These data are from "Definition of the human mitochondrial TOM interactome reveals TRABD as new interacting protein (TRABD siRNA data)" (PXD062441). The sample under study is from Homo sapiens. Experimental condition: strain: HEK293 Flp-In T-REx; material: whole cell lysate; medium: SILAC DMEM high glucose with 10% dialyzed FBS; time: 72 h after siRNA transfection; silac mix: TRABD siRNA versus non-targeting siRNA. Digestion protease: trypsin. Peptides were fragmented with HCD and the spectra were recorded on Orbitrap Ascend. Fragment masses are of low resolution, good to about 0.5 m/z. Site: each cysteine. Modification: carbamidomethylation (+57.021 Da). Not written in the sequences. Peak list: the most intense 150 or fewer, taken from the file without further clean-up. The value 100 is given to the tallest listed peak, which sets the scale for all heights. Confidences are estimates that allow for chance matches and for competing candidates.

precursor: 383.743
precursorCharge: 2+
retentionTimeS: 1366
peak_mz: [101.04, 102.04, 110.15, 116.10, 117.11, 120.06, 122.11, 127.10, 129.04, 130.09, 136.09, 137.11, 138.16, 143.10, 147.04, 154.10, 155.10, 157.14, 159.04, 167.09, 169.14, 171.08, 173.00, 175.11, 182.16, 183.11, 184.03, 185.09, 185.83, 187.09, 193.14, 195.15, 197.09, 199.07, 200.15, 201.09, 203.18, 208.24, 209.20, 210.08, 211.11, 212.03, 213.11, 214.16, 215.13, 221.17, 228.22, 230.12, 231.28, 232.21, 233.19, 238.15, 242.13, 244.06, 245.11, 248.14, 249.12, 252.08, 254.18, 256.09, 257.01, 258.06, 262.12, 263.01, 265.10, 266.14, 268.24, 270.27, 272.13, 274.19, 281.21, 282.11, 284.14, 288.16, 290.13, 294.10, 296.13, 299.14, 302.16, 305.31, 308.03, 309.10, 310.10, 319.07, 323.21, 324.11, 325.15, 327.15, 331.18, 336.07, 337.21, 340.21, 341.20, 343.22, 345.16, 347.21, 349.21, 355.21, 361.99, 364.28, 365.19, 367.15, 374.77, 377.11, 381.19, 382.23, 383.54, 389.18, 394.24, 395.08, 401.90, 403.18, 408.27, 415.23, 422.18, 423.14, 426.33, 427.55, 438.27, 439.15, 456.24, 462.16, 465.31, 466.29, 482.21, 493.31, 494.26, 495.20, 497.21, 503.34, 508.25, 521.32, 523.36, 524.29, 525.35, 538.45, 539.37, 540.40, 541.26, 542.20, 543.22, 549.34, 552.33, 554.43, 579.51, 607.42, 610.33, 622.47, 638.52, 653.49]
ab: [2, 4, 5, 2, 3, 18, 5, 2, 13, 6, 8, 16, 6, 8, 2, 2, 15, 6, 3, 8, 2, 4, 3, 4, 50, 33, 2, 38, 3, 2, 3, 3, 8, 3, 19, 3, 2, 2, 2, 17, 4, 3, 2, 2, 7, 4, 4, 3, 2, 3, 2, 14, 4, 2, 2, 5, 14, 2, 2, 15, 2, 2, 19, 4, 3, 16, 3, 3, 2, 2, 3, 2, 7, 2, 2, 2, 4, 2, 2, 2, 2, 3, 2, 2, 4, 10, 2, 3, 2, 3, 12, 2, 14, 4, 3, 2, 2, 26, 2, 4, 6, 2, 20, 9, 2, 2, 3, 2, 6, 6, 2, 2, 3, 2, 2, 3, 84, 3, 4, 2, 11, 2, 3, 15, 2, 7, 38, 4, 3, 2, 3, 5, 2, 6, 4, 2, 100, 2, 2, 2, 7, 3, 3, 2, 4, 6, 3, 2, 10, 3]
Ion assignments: 185.09 y1 +R(+10), 256.09 y2 +A, 355.21 y3 +V, 426.33 y4 +A, 539.37 y5 +I, 638.52 y6 +V, 341.20 b3 +QVI, 167.09 y1-H2O, 238.15 y2-H2O, 337.21 y3-H2O, 210.08 b2-H2O, 323.21 b3-H2O, 324.11 b3-NH3, 394.24 b4-H2O, 493.31 b5-H2O, 494.26 b5-NH3, 101.04 a1, 200.15 a2, 374.77 precursor-H2O(2+), 495.20 b5-NH3 M+1, 540.40 y5 M+1
What it could be:
  QVIAVAR(+10): confident
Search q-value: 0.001 | Observed mass: 765.471 Da | Order not shown by the fragments: none